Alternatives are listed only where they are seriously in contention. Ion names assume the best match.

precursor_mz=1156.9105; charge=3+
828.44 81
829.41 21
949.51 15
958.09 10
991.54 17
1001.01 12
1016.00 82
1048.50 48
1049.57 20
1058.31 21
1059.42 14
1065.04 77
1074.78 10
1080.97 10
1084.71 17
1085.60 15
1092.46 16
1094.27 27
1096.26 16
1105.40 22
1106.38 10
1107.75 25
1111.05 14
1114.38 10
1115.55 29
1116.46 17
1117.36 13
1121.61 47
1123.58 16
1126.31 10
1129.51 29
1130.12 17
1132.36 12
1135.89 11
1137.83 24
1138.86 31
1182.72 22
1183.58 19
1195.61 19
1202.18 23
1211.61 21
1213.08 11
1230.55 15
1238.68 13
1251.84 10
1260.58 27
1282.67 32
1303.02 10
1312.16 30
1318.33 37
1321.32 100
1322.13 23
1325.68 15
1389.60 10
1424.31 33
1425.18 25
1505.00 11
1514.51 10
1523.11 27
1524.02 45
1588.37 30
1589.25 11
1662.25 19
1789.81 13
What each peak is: 828.44 y8 | 991.54 y9 +Y | 1048.50 y10 +G | 1195.61 y11 +F | 1282.67 y12 +S | 1789.81 y17 | 1182.72 y23++ | 1260.58 y24++ +R | 1318.33 y25++ +D | 1424.31 y27++ +PD | 1016.00 y29+++ +PT | 1065.04 y30+++ +F | 1105.40 b9 | 1001.01 b18++ | 1094.27 b20++ +DA | 1321.32 b24++ | 1588.37 b30++ | 1662.25 b31++ +F | 1202.18 b22-H2O++ | 1230.55 b23-H2O++ | 1312.16 b24-H2O++ | 829.41 y8 13C | 1049.57 y10 13C | 1106.38 b9 13C
Best candidate: FEFPTPDDRPGPPIISFSDASFGYPGGPILFK, probability 0.99
Modifications: none
Calculated mass: 3467.7078 Da
Precursor mass error: +0.5 ppm
Cleavages seen: 15 of 31
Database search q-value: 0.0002
Observed mass: 3467.710 Da
Order taken from the database: F1-E2, P4-T5, P6-D7, P10-I15, S16-S18, D19-A20, P25-L30

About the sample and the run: The protease here was trypsin. Fragment ions were generated by CID. Fragment m/z values are accurate only to about 0.5.